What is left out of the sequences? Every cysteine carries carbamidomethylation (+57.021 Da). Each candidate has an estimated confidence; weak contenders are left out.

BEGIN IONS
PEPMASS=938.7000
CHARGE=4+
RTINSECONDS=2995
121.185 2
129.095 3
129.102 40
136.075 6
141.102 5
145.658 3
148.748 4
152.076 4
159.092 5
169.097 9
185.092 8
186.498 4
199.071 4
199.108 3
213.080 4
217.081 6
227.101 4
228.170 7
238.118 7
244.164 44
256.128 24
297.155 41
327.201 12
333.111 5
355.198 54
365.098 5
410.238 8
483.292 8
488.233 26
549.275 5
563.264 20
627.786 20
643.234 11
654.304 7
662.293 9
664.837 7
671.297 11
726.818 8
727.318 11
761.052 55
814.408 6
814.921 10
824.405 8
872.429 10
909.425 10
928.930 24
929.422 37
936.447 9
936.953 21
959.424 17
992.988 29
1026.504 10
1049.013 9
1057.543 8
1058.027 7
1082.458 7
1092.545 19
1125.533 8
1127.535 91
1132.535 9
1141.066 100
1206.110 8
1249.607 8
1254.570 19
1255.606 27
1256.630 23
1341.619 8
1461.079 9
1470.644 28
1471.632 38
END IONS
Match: PSAVKPEDWDESEPAQIEDSSVVKPAGWLDDEPK selected as M+1
Estimated probability: 0.90
Alternatives: none
Modified residues: none
Formula: C165H248N40O60
Calculated mass: 3749.7584 Da
Share of listed intensity explained: 72%
Bonds covered: 16 of 33
Protein match: Calmegin (CLGN, O14967)
Residues: 287-320
Stretches of unproven order: P1-S2, P6-D8, W9-D10, A15-Q16, E18-D19, S20-K24, P25-D30, D31-E32, P33-K34
Annotated peaks: 129.102 [y1-H2O]; 141.102 [int PA-CO]; 159.092 [W immonium]; 169.097 [int PA]; 185.092 [b2]; 199.071 [int ES-H2O]; 199.108 [int PE-CO]; 217.081 [int ES]; 227.101 [int PE]; 228.170 [int VK]; 238.118 [b3-H2O]; 244.164 [y2]; 256.128 [b3]; 297.155 [int PAQ]; 327.201 [a4]; 355.198 [b4]; 410.238 [int PAQI]; 483.292 [b5]; 488.233 [y4]; 563.264 [b10^2]; 627.786 [b11^2]; 643.234 [int PEDWD]; 654.304 [int PAQIED]; 662.293 [b12-H2O^2]; 671.297 [b12^2]; 726.818 [b13-H2O^2]; 727.318 [b13-NH3^2]; 761.052 [y21^3]; 814.408 [y15^2]; 824.405 [b8]; 936.447 [y17^2]; 936.953 [y17^2+i]; 992.988 [y18^2]; 1092.545 [y20^2]; 1125.533 [b10]; 1127.535 [y10]; 1141.066 [y21^2]; 1254.570 [b11]; 1341.619 [b12]; 1470.644 [b13]

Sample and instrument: Material from Homo sapiens was analysed. Fragmentation type: HCD.